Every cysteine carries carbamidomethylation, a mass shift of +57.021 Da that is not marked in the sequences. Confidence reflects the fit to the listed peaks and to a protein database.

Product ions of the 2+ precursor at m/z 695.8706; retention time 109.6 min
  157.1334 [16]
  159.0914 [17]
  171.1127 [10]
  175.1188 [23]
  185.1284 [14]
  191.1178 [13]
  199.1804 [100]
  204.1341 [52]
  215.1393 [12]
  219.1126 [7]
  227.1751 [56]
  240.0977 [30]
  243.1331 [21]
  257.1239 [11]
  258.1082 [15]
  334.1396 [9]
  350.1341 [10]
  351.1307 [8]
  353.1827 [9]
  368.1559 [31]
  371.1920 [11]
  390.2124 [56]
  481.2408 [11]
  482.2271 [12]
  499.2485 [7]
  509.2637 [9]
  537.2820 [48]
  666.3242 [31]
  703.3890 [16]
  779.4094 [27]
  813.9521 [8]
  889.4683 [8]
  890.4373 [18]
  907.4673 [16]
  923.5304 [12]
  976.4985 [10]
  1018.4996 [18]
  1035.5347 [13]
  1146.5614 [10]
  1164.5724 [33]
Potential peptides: {"LLEQQLEFWGK": 0.99}
Molecular formula: C66H99N15O18; Theoretical neutral mass: 1389.7293 Da; Precursor error: -1.9 ppm; Matched intensity: 74%; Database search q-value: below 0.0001; Protein: Poly(3-hydroxyalkanoate) polymerase (phaC, Q5LTW8); Position in protein: 73-83; Measured neutral mass: 1389.727 Da; Order not fixed by the main ion series: G10-K11
Peak annotations: immonium W = 159.0914, a2 = 199.1804, y2 = 204.1341, internal LE-CO = 215.1393, b2 = 227.1751, internal EQ-H2O = 240.0977, internal LE = 243.1331, internal QQ = 257.1239, internal EQ = 258.1082, internal LEQ-H2O = 353.1827, internal LEQ = 371.1920, y3 = 390.2124, internal LEQQ = 499.2485, y8-H2O²⁺ = 509.2637, y4 = 537.2820, y5 = 666.3242, y6 = 779.4094, y7-NH3 = 890.4373, y7 = 907.4673, y8-NH3 = 1018.4996, y8 = 1035.5347, y9-H2O = 1146.5614, y9 = 1164.5724

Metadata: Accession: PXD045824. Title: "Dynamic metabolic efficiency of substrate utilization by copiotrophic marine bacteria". Organisms in this study: Alteromonas macleodii and Ruegeria pomeroyi DSS-3. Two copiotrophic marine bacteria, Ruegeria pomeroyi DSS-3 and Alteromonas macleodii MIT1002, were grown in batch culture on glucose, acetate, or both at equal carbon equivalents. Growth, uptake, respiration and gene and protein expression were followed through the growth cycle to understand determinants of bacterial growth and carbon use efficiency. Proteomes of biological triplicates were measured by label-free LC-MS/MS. The protease used was trypsin. These spectra were measured on Orbitrap Fusion.